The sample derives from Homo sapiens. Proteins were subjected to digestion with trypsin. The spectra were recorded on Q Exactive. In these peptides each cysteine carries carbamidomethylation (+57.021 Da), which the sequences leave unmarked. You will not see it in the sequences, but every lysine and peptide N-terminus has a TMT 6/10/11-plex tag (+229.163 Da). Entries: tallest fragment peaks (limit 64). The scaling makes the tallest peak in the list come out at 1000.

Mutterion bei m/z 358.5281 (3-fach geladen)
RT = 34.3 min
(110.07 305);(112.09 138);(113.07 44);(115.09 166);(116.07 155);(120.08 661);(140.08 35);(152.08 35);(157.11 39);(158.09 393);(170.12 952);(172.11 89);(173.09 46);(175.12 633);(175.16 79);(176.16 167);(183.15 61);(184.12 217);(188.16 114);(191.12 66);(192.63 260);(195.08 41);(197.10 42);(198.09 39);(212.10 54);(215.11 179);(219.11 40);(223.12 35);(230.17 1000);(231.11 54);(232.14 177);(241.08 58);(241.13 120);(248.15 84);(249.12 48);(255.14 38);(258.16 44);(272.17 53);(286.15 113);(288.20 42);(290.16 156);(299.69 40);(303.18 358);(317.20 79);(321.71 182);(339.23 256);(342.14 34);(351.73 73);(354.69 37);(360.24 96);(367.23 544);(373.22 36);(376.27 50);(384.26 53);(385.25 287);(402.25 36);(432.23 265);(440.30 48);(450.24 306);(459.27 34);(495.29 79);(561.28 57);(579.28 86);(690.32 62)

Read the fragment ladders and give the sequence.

The neutral mass of the precursor (m/z 358.5281, 3+) is 1072.562 Da.

y ions, from the C-terminus, starting at water plus a proton (19.018):
y1 175.12: +156.10 = R
y2 232.14: +57.02 = G
y3 303.18: +71.04 = A
y4 450.24: +147.06 = F
y5 579.28: +129.04 = E
What is left from the last y ion to MH+: 494.29 = a mass that would fit H + Q, after taking off the terminal +229.16

The b ladder begins at 1.007 (a proton) and is read from the N-terminus:
b1 367.23: +366.22 = H with the terminal +229.16
b2 495.29: +128.06 = Q

The peptide HQEFAGR is the match, with a theoretical mass of 1072.562 Da.

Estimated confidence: 0.99
Peak assignments:
* 110.07 = imm. H
* 112.09 = imm. R-NH3
* 120.08 = imm. F
* 157.11 = y1-H2O
* 158.09 = y1-NH3
* 175.12 = y1
* 184.12 = b1²⁺
* 191.12 = FA-CO internal
* 215.11 = y2-NH3
* 219.11 = FA internal
* 230.17 = tag ion
* 232.14 = y2
* 248.15 = b2²⁺
* 286.15 = y3-NH3
* 303.18 = y3
* 339.23 = a1
* 367.23 = b1
* 450.24 = y4
* 495.29 = b2
* 561.28 = y5-H2O
* 579.28 = y5
* 690.32 = y6-NH3